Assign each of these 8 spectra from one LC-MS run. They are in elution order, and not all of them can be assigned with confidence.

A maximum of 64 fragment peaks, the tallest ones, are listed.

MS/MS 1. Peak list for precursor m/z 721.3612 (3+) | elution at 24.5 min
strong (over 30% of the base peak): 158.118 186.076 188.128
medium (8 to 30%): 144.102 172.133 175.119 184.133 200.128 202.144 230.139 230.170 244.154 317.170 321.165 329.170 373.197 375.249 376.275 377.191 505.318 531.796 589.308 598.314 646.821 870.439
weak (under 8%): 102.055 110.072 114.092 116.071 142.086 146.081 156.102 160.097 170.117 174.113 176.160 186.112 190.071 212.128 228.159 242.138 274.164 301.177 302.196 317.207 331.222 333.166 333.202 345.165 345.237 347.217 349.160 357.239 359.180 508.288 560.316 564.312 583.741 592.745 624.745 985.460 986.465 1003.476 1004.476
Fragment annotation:
  376.275 y1
  505.318 y2
  870.439 y5
  985.460 y6
  531.796 b6 2+
  589.308 b7 2+
  646.821 b8 2+
  244.154 y2-H2O 2+
  102.055 E immonium
  230.170 tag ion
  986.465 y6 13C
Suggested sequence: [+229.1629]-GSEK[+229.1629]SDDN[+0.9840]SYDEK[+229.1629] (toss-up)

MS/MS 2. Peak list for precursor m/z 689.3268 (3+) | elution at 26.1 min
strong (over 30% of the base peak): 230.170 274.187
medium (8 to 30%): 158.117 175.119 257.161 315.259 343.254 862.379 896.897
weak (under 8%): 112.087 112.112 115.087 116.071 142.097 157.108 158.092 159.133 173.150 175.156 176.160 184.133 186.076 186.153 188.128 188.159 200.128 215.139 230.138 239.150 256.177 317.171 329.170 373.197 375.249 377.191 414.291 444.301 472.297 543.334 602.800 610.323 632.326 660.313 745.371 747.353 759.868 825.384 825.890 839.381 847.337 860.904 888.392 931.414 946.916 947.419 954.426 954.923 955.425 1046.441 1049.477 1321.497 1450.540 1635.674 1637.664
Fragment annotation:
  175.119 y1
  274.187 y2
  847.337 y8
  602.800 y9 2+
  660.313 y10 2+
  343.254 b1
  472.297 b2
  632.326 b3
  747.353 b4
  862.379 b5
  610.323 b6 2+
  839.381 b11 2+
  896.897 b12 2+
  157.108 y1-H2O
  158.092 y1-NH3
  256.177 y2-H2O
  257.161 y2-NH3
  888.392 b12-NH3 2+
  315.259 a1
  444.301 a2
  112.087 R-NH3 immonium
  230.170 tag ion
Suggested sequence: [+229.1629]-IEC[+57.0215]DDK[+229.1629]GD[-18.0106]GSC[+57.0215]DVR (toss-up); alternatively [+229.1629]-IEC[+57.0215]DDK[+229.1629]GDGSC[+57.0215]D[-18.0106]VR (long shot); alternatively [+229.1629]-IEC[+57.0215]DDK[+229.1629]GDGS[-18.0106]C[+57.0215]DVR (long shot)

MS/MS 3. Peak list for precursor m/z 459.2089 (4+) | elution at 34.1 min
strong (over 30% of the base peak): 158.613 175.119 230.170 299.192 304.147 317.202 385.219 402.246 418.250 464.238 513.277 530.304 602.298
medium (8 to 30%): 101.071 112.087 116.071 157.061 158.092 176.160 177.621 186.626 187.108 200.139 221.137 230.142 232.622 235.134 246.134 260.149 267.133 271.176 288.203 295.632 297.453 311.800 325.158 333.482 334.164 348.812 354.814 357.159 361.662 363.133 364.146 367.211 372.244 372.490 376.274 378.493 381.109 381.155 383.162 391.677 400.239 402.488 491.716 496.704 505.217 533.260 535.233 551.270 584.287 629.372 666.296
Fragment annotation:
  175.119 y1
  288.203 y2
  402.246 y3
  530.304 y4
  629.372 y5
  391.677 y6 2+
  491.716 y8 2+
  535.233 y9 2+
  317.202 b1
  464.238 b2
  551.270 b3
  666.296 b4
  158.092 y1-NH3
  271.176 y2-NH3
  385.219 y3-NH3
  513.277 y4-NH3
  383.162 y6-NH3 2+
  400.239 b2-CH4SO
  533.260 b3-H2O
  602.298 b4-CH4SO
  381.109 internal-D[+37.9469]VQ
  101.071 Q immonium
  112.087 R-NH3 immonium
  230.170 tag ion
Suggested sequence: [+229.1629]-SM[+15.9949]SDVSAEDVQNLR with a calcium ion in place of two protons (+37.947 Da); the site is not settled (very likely)

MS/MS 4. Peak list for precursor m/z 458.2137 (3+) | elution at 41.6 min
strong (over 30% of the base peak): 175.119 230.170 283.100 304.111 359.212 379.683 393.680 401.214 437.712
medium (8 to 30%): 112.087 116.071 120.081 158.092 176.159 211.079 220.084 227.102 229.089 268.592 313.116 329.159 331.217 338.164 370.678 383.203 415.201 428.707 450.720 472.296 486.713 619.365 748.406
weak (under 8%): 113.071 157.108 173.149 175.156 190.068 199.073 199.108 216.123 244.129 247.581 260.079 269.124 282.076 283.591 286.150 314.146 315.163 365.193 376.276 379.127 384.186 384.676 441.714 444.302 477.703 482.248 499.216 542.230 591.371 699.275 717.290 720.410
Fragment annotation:
  175.119 y1
  401.214 y3
  313.116 y5 2+
  359.212 b1
  472.296 b2
  619.365 b3
  748.406 b4
  157.108 y1-H2O
  158.092 y1-NH3
  286.150 y2-H2O
  383.203 y3-H2O
  384.186 y3-NH3
  268.592 y4-H2O 2+
  304.111 y5-H2O 2+
  331.217 a1
  444.302 a2
  591.371 a3
  720.410 a4
  199.108 internal-PE-CO
  227.102 internal-PE
  112.087 R-NH3 immonium
  120.081 F immonium
  230.170 tag ion
Suggested sequence: [+229.1629]-ELFEADPER with a calcium ion in place of two protons (+37.947 Da); the site is not settled (very likely)

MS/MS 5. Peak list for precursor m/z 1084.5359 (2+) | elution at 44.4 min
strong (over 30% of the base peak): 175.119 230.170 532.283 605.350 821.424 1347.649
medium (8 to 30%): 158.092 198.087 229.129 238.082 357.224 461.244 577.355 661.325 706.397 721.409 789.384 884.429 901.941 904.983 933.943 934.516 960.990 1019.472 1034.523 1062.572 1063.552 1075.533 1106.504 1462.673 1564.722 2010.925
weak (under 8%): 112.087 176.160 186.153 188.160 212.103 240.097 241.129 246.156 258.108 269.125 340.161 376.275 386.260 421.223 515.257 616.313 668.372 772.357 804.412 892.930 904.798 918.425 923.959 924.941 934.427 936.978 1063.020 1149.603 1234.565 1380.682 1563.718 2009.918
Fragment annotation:
  175.119 y1
  246.156 y2
  461.244 y5
  532.283 y6
  661.325 y7
  789.384 y8
  918.425 y9
  1019.472 y10
  1106.504 y11
  1234.565 y12
  1347.649 y13
  1462.673 y14
  1563.718 y15
  605.350 b2
  706.397 b3
  821.424 b4
  934.516 b5
  1062.572 b6
  1149.603 b7
  158.092 y1-NH3
  229.129 y2-NH3
  515.257 y6-NH3
  772.357 y8-NH3
  577.355 a2
  1075.533 p-H2O 2+
  240.097 internal-EQ-H2O
  258.108 internal-EQ
  112.087 R-NH3 immonium
  230.170 tag ion
  1564.722 y15 13C
Suggested sequence: [+229.1629]-FK[+100.0160]TDLQSTEQEAGGTAR (very likely)
Precursor error: -1.1 ppm | Cleavages seen: 13 of 16

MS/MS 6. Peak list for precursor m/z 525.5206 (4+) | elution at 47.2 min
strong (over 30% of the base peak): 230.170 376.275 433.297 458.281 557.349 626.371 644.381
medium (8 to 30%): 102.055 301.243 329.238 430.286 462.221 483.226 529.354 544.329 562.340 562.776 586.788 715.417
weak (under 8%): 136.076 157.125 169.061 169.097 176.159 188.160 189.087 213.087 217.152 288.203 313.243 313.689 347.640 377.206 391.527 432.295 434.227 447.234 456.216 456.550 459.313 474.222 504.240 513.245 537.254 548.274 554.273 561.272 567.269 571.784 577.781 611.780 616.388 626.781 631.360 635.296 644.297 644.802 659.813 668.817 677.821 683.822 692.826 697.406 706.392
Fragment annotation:
  376.275 y1
  433.297 y2
  217.152 y2 2+
  562.340 y3
  706.392 y5
  537.254 y8 2+
  586.788 y9 2+
  644.297 y10 2+
  692.826 y11 2+
  329.238 b1
  458.281 b2
  557.349 b3
  644.381 b4
  715.417 b5
  544.329 y3-H2O
  631.360 y4-H2O
  577.781 y9-H2O 2+
  635.296 y10-H2O 2+
  683.822 y11-H2O 2+
  626.371 b4-H2O
  697.406 b5-H2O
  301.243 a1
  430.286 a2
  529.354 a3
  616.388 a4
  169.097 internal-AP
  213.087 internal-PD
  102.055 E immonium
  230.170 tag ion
Suggested sequence: [+229.1629]-VEVSAPDVSIEGSEGK[+229.1629] + a calcium ion in place of two protons (+37.947 Da) (site open) (very likely)

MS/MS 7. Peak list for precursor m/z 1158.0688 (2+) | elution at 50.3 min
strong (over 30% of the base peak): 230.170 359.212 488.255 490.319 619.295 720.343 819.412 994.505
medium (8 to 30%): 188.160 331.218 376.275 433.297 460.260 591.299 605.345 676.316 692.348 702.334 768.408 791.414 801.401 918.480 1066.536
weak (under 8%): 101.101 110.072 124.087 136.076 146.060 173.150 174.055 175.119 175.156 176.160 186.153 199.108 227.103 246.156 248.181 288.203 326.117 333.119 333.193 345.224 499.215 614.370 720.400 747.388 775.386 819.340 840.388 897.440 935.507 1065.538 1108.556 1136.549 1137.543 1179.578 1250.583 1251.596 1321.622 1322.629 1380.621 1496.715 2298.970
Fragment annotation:
  376.275 y1
  433.297 y2
  490.319 y3
  605.345 y4
  768.408 y5
  994.505 y7
  1065.538 y8
  1179.578 y9
  1496.715 y11
  359.212 b1
  488.255 b2
  619.295 b3
  720.343 b4
  819.412 b5
  918.480 b6
  1136.549 b7
  1250.583 b8
  1321.622 b9
  1380.621 y10-NH3
  702.334 b4-H2O
  801.401 b5-H2O
  331.218 a1
  460.260 a2
  591.299 a3
  692.348 a4
  791.414 a5
  1108.556 a7
  199.108 internal-PE-CO
  227.103 internal-PE
  333.119 internal-W[+31.9898]N
  136.076 Y immonium
  230.170 tag ion
  1066.536 y8 13C
Suggested sequence: [+229.1629]-EEMTVVW[+31.9898]NAPEYDGGK[+229.1629] (very likely)
Precursor error: +1.6 ppm | Cleavages seen: 14 of 15

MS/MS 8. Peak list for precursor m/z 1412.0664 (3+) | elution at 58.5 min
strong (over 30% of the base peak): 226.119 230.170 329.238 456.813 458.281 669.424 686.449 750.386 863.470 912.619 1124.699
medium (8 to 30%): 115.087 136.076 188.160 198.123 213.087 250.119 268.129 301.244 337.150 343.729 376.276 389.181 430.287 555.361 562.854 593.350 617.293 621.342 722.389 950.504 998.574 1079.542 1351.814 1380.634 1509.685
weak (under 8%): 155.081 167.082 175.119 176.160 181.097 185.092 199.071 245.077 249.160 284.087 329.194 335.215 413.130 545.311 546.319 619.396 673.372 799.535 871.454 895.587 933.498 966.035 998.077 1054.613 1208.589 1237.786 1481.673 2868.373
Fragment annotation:
  376.276 y1
  686.449 y4
  343.729 y4 2+
  799.535 y5
  912.619 y6
  456.813 y6 2+
  1124.699 y8
  562.854 y8 2+
  1237.786 y9
  619.396 y9 2+
  1351.814 y10
  998.077 y17 2+
  1054.613 y18 2+
  329.238 b1
  458.281 b2
  621.342 b3
  750.386 b4
  863.470 b5
  950.504 b6
  1079.542 b7
  1208.589 b8
  1380.634 b10
  1509.685 b11
  669.424 y4-NH3
  335.215 y4-NH3 2+
  895.587 y6-NH3
  301.244 a1
  430.287 a2
  593.350 a3
  722.389 a4
  155.081 internal-PG
  167.082 internal-PS-H2O
  185.092 internal-PS
  198.123 internal-PQ-CO
  213.087 internal-PD
  226.119 internal-PQ
  245.077 internal-DE
  389.181 internal-PQY
  617.293 internal-PQYLD
  136.076 Y immonium
  230.170 tag ion
  998.574 y17 2+ 13C
Suggested sequence: [+229.1629]-VEYELSEEGDEPQYLDLPSTATSVNIPDLLPGRK[+229.1629] with an M+1 precursor (near certain)
Cleavages seen: 19 of 33

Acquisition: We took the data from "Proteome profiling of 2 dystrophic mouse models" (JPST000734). The specimen is from Mus musculus. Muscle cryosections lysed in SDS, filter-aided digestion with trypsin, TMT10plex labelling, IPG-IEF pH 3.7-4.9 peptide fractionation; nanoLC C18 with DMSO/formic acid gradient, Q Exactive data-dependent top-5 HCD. Experimental condition: strain: C57BL/6 background; material: tibialis anterior muscle; health: mixed: healthy and Duchenne muscular dystrophy models; time: 16 weeks of age; multiplexed genotypes: wild type, mdx, mdx52 (3 mice each); fraction: IEF fraction 14. enzyme=trypsin. Recorded with HCD fragmentation (instrument: Q Exactive).